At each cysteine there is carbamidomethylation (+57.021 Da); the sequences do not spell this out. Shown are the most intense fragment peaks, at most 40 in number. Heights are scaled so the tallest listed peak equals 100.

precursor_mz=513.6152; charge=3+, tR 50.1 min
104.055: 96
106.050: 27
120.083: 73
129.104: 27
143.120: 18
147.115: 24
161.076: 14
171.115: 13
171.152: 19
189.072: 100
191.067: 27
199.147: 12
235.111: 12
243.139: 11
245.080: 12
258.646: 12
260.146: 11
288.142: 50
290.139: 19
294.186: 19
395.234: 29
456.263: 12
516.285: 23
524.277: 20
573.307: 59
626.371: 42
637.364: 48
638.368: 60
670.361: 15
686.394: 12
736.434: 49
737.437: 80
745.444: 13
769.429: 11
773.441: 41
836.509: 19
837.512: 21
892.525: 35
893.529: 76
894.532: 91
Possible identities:
1. VADEIEIVGIHDTK, highly likely, 90%
Mods: none
Theoretical neutral mass: 1537.7988 Da
Matched intensity: 6%
Backbone bonds with an ion: 4 of 13
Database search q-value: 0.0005
From protein: Elongation factor Tu (tuf, A0A1D2KGU1)
Location: 239-252
Taxon: Brochothrix thermosphacta
Precursor neutral mass: 1537.824 Da
Assignments:
104.055: 96 = ?
106.050: 27 = ?
120.083: 73 = ?
129.104: 27 = ?
143.120: 18 = a2
147.115: 24 = y1
161.076: 14 = ?
171.115: 13 = b2
171.152: 19 = ?
189.072: 100 = ?
191.067: 27 = ?
199.147: 12 = ?
235.111: 12 = ?
243.139: 11 = ?
245.080: 12 = ?
258.646: 12 = ?
260.146: 11 = ?
288.142: 50 = ?
290.139: 19 = ?
294.186: 19 = ?
395.234: 29 = ?
456.263: 12 = ?
516.285: 23 = ?
524.277: 20 = ?
573.307: 59 = ?
626.371: 42 = ?
637.364: 48 = ?
638.368: 60 = ?
670.361: 15 = y6
686.394: 12 = ?
736.434: 49 = ?
737.437: 80 = ?
745.444: 13 = ?
769.429: 11 = y7
773.441: 41 = ?
836.509: 19 = ?
837.512: 21 = ?
892.525: 35 = ?
893.529: 76 = ?
894.532: 91 = ?

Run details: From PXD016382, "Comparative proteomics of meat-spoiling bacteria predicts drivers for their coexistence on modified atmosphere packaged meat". Conditions of this sample: material: bacterial cells; medium: meat simulation medium; time: exponential growth phase. Proteolysis: trypsin. Fragment spectra were generated by HCD and measured on Q Exactive HF-X.